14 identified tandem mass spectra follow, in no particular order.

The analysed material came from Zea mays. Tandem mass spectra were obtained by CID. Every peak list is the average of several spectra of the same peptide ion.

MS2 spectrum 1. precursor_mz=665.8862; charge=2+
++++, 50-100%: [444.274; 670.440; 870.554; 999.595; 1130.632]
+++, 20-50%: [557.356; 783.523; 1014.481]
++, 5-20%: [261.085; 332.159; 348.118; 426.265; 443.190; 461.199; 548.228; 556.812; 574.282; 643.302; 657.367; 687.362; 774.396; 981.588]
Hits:
#1 TVMESIIIPTVK, probability 0.99
Calculated mass: 1329.7578 Da
Interpreted peaks: 261.085 [internal ME], 332.159 [b3], 348.118 [internal MES], 426.265 [y4-H2O], 443.190 [b4-H2O], 444.274 [y4], 461.199 [b4], 548.228 [b5], 556.812 [y10-H2O^2], 557.356 [y5], 643.302 [b6-H2O], 657.367 [p-NH3^2], 670.440 [y6], 774.396 [b7], 783.523 [y7], 870.554 [y8], 981.588 [y9-H2O], 999.595 [y9], 1130.632 [y10]

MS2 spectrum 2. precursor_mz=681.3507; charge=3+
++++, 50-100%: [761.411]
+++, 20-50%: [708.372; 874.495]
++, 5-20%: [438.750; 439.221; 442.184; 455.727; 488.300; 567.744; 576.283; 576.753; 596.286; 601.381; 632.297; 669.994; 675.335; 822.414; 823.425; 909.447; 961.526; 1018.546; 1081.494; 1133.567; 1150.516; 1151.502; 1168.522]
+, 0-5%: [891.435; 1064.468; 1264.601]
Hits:
#1 VFHPNINSN(deam)GSIC(cam)LDILK, probability 0.98
Calculated mass: 2041.0303 Da
Interpreted peaks: 439.221 [internal PNIN], 488.300 [y4], 601.381 [y5], 632.297 [b12-H2O^2], 675.335 [p-H2O^3], 708.372 [b6], 761.411 [y6], 822.414 [b7], 874.495 [y7], 891.435 [b8-H2O], 909.447 [b8], 961.526 [y8], 1018.546 [y9], 1064.468 [b10-NH3], 1081.494 [b10], 1133.567 [y10], 1150.516 [b11-H2O], 1151.502 [b11-NH3], 1168.522 [b11]

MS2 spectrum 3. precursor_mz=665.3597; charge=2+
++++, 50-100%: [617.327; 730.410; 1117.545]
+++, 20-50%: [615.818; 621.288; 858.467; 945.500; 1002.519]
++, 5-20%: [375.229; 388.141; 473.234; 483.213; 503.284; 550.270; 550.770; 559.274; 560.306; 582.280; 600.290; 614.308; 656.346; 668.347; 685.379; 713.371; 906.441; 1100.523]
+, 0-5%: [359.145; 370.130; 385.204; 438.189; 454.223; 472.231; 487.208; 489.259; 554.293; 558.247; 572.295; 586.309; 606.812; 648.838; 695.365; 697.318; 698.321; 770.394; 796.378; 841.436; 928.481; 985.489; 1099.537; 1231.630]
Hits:
#1 VLN(deam)GSQLGGQSIR, probability 0.99
Calculated mass: 1328.7048 Da
Interpreted peaks: 375.229 [y3], 385.204 [b4], 388.141 [internal N(deam)GSQ], 454.223 [b5-H2O], 472.231 [b5], 503.284 [y4], 550.270 [y11-H2O^2], 550.770 [y11-H2O^2 isotope], 559.274 [y11^2], 560.306 [y5], 572.295 [a6], 582.280 [b6-H2O], 600.290 [b6], 606.812 [y12-H2O^2], 615.818 [y12^2], 617.327 [y6], 656.346 [p-H2O^2], 685.379 [a7], 695.365 [b7-H2O], 713.371 [b7], 730.410 [y7], 770.394 [b8], 841.436 [y8-NH3], 858.467 [y8], 928.481 [y9-NH3], 945.500 [y9], 985.489 [y10-NH3], 1002.519 [y10], 1099.537 [y11-H2O], 1100.523 [y11-NH3], 1117.545 [y11]

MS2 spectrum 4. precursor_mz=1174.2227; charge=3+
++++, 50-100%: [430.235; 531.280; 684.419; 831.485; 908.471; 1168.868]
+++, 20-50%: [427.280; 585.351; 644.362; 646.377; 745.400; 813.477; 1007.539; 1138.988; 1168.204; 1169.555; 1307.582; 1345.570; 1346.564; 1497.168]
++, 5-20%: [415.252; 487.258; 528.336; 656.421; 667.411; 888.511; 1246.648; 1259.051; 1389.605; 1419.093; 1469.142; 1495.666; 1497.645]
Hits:
#1 VLTLTGVFGTQEPHDDGGGC(cam)DDELVYTLTPASR, probability 0.90
Calculated mass: 3519.6464 Da
Interpreted peaks: 427.280 [b4], 430.235 [y4], 528.336 [b5], 531.280 [y5], 585.351 [b6], 644.362 [y6], 656.421 [a7], 684.419 [b7], 745.400 [y7], 813.477 [b8-H2O], 831.485 [b8], 888.511 [b9], 908.471 [y8], 1007.539 [y9], 1168.204 [p-H2O^3], 1246.648 [b12], 1345.570 [y25^2], 1419.093 [y26^2], 1495.666 [b28^2]

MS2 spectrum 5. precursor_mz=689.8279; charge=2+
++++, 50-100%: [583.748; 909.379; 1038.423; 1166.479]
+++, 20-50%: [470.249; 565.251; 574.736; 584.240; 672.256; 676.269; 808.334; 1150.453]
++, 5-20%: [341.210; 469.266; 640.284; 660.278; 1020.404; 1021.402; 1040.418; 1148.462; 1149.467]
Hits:
#1 VIQETNESW(ox)EK, probability 0.99
Calculated mass: 1377.6412 Da
Interpreted peaks: 341.210 [b3], 470.249 [b4], 565.251 [y4], 574.736 [y9-H2O^2], 583.748 [y9^2], 584.240 [y9^2 isotope], 640.284 [y10^2], 808.334 [y6], 909.379 [y7], 1020.404 [y8-H2O], 1021.402 [y8-NH3], 1038.423 [y8], 1148.462 [y9-H2O], 1166.479 [y9]

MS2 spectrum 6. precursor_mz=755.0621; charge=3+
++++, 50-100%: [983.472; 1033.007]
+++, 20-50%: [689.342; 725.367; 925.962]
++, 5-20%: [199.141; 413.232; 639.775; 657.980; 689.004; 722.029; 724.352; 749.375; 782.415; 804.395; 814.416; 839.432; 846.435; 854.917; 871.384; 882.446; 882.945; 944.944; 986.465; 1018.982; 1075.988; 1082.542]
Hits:
#1 VVVDSSNLGDFVGKPVFQAER, probability 0.90
Calculated mass: 2262.1644 Da
Interpreted peaks: 199.141 [b2], 413.232 [b4], 689.004 [y19^3], 689.342 [y19^3 isotope], 722.029 [y20^3], 725.367 [y13^2], 814.416 [b8], 846.435 [y7], 882.446 [y16^2], 882.945 [y16^2 isotope], 925.962 [y17^2], 983.472 [y18^2], 986.465 [b10], 1033.007 [y19^2], 1082.542 [y20^2]

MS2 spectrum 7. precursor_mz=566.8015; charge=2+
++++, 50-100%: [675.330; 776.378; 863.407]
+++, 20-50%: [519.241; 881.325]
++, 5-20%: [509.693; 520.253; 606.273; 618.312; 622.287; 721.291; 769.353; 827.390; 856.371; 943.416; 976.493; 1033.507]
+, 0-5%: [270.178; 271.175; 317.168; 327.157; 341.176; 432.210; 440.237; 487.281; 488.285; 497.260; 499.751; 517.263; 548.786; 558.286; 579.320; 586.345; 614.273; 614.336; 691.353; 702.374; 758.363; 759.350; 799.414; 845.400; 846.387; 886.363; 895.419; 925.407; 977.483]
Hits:
#1 VGISTGVSAADR, probability 0.99
Calculated mass: 1131.5884 Da
Interpreted peaks: 270.178 [b3], 432.210 [y4], 440.237 [b5-H2O], 497.260 [b6-H2O], 517.263 [y11^2], 519.241 [y5], 520.253 [y5 isotope], 558.286 [p-NH3^2], 586.345 [a7], 614.336 [b7], 618.312 [y6], 675.330 [y7], 758.363 [y8-H2O], 759.350 [y8-NH3], 776.378 [y8], 845.400 [y9-H2O], 846.387 [y9-NH3], 863.407 [y9], 976.493 [y10], 977.483 [y10 isotope], 1033.507 [y11]

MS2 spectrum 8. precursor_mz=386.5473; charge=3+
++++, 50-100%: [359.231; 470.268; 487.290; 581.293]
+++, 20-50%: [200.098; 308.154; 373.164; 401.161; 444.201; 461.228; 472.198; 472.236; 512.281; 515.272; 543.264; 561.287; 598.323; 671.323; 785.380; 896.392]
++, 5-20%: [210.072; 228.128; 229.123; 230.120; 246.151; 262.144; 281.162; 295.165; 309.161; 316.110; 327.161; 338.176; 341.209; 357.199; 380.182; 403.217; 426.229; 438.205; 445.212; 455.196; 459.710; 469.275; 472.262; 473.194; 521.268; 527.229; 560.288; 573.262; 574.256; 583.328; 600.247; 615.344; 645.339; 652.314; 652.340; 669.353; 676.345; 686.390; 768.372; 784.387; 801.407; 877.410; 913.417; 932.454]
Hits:
#1 VKEDAQQLAR, probability 0.99
Calculated mass: 1156.6200 Da
Interpreted peaks: 229.123 [y2-NH3], 246.151 [y2], 316.110 [internal EDA], 327.161 [b6-H2O^2], 359.231 [y3], 373.164 [internal KED], 444.201 [internal KEDA], 469.275 [y4-H2O], 470.268 [y4-NH3], 472.236 [b4], 487.290 [y4], 515.272 [a5], 521.268 [y9-NH3^2], 543.264 [b5], 598.323 [y5-NH3], 615.344 [y5], 669.353 [y6-NH3], 671.323 [b6], 686.390 [y6], 784.387 [y7-NH3], 801.407 [y7], 913.417 [y8-NH3]

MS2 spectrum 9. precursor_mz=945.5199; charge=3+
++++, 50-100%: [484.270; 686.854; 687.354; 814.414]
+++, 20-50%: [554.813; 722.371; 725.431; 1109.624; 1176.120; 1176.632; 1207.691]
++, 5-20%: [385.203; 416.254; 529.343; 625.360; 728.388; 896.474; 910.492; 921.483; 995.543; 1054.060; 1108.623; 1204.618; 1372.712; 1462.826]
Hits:
#1 VVEGVPFPAVLVPSAPAGGGLDEFLAAVR, probability 0.90
Calculated mass: 2833.5378 Da
Interpreted peaks: 385.203 [b4], 416.254 [y4], 484.270 [b5], 529.343 [y5], 625.360 [internal PFPAVL], 686.854 [y14^2], 687.354 [y14^2 isotope], 722.371 [y15^2], 728.388 [b7], 814.414 [y17^2], 896.474 [b9], 995.543 [b10], 1054.060 [y22^2], 1108.623 [b11], 1176.120 [y24^2], 1176.632 [y24^2 isotope], 1204.618 [y12], 1207.691 [b12], 1372.712 [y14]

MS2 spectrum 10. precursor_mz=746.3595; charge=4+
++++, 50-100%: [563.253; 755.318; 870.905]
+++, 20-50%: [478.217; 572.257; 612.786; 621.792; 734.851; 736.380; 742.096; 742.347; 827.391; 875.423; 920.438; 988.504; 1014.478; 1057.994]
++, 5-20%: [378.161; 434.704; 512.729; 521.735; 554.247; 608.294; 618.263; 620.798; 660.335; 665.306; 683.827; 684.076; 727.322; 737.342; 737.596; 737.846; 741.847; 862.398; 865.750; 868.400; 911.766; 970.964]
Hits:
#1 YSHVMHISSTVSGQLDDHLQSWDALR, probability 0.99
Calculated mass: 2981.4090 Da
Interpreted peaks: 378.161 [b6^2], 434.704 [b7^2], 478.217 [b8^2], 512.729 [b9-H2O^2], 521.735 [b9^2], 563.253 [b10-H2O^2], 572.257 [b10^2], 612.786 [b11-H2O^2], 618.263 [b5], 620.798 [y10^2], 621.792 [b11^2], 660.335 [y5], 665.306 [b12^2], 683.827 [y24^4], 684.076 [y24^4 isotope], 727.322 [a6], 734.851 [y12^2], 741.847 [p-H2O^4], 742.096 [p-NH3^4], 742.347 [p-NH3^4 isotope], 755.318 [b6], 827.391 [y14^2], 862.398 [y15-NH3^2], 865.750 [y23^3], 868.400 [b7], 870.905 [y15^2], 875.423 [y7], 920.438 [y16^2], 970.964 [y17^2], 988.504 [y8], 1014.478 [y18^2], 1057.994 [y19^2]

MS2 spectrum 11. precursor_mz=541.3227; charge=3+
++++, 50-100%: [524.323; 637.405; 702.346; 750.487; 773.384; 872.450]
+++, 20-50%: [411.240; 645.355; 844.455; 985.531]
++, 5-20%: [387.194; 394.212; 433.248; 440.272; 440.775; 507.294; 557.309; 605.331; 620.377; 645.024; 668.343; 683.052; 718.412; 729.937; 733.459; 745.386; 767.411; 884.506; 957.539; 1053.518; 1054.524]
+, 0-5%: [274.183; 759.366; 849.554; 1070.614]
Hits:
#1 YLRPGDAVILLHVR, probability 0.99
Calculated mass: 1620.9464 Da
Interpreted peaks: 274.183 [y2], 387.194 [b7^2], 394.212 [y3-NH3], 411.240 [y3], 433.248 [b3], 507.294 [y4-NH3], 524.323 [y4], 620.377 [y5-NH3], 637.405 [y5], 702.346 [b6], 729.937 [y13^2], 733.459 [y6-NH3], 745.386 [a7], 750.487 [y6], 773.384 [b7], 844.455 [a8], 849.554 [y7], 872.450 [b8], 957.539 [a9], 985.531 [b9]

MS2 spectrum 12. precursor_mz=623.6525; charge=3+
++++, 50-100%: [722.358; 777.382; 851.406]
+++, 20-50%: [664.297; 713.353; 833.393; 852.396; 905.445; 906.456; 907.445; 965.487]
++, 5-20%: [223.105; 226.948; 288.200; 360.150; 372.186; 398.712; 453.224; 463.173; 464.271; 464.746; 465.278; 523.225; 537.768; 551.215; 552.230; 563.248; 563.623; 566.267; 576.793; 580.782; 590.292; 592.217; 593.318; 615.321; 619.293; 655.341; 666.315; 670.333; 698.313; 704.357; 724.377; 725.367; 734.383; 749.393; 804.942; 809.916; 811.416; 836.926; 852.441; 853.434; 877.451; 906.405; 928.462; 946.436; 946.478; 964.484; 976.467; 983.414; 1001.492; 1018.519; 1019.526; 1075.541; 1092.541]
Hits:
#1 YSYHLLQLEEEGFLK, probability 0.99
Calculated mass: 1867.9356 Da
Interpreted peaks: 223.105 [a2], 453.224 [b7^2], 463.173 [internal EEGF], 464.271 [y4], 523.225 [a4], 537.768 [y9-H2O^2], 551.215 [b4], 593.318 [y5], 664.297 [b5], 704.357 [y6-H2O], 722.358 [y6], 749.393 [a6], 777.382 [b6], 809.916 [y13^2], 833.393 [y7-H2O], 851.406 [y7], 852.396 [y7 isotope], 853.434 [y14^2], 877.451 [a7], 905.445 [b7], 946.478 [y8-H2O], 964.484 [y8], 1001.492 [b8-NH3], 1018.519 [b8], 1019.526 [b8 isotope], 1092.541 [y9]

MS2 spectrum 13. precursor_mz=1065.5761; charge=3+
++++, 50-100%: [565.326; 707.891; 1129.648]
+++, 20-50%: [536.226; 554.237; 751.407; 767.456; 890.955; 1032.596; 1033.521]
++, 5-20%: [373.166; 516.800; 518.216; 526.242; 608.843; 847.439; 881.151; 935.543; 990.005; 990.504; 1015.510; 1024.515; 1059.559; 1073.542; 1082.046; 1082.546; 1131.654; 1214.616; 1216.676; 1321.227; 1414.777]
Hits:
#1 TTSTYPPFLHPPALAVSPTSPPPAPPLLAEK, probability 0.90
Calculated mass: 3193.7063 Da
Interpreted peaks: 373.166 [b4-H2O], 516.800 [y10^2], 526.242 [a5], 536.226 [b5-H2O], 554.237 [b5], 565.326 [y11^2], 608.843 [y12^2], 707.891 [y14^2], 751.407 [y15^2], 767.456 [y7], 847.439 [b16^2], 890.955 [b17^2], 935.543 [y9], 990.005 [b19^2], 990.504 [b19^2 isotope], 1024.515 [b20-H2O^2], 1032.596 [y10], 1033.521 [b20^2], 1059.559 [p-H2O^3], 1082.046 [b21^2], 1082.546 [b21^2 isotope], 1129.648 [y11], 1214.616 [b24^2], 1216.676 [y12], 1321.227 [y26^2], 1414.777 [y14]

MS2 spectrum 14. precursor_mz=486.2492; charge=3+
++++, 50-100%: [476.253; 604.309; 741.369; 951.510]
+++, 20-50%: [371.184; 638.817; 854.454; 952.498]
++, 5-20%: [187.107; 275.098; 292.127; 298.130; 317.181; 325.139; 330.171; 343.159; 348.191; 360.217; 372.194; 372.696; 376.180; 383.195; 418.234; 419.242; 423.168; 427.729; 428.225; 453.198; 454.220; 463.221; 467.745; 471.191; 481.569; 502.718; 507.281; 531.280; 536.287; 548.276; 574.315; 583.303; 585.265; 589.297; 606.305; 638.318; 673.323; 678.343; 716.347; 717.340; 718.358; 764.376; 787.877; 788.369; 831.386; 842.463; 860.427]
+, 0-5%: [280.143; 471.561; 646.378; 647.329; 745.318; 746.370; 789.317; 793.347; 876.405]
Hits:
#1 YQDVPLHWTAAR, probability 0.99
Calculated mass: 1455.7259 Da
Interpreted peaks: 275.098 [b2-NH3], 292.127 [b2], 317.181 [y3], 343.159 [internal QDV], 371.184 [y6^2], 418.234 [y4], 419.242 [y4 isotope], 427.729 [y7^2], 428.225 [y7^2 isotope], 467.745 [y8-NH3^2], 476.253 [y8^2], 583.303 [y10^2], 585.265 [b5-H2O], 604.309 [y5], 638.318 [y11-H2O^2], 638.817 [y11-NH3^2], 647.329 [y11^2], 716.347 [b6], 741.369 [y6], 854.454 [y7], 951.510 [y8], 952.498 [y8 isotope]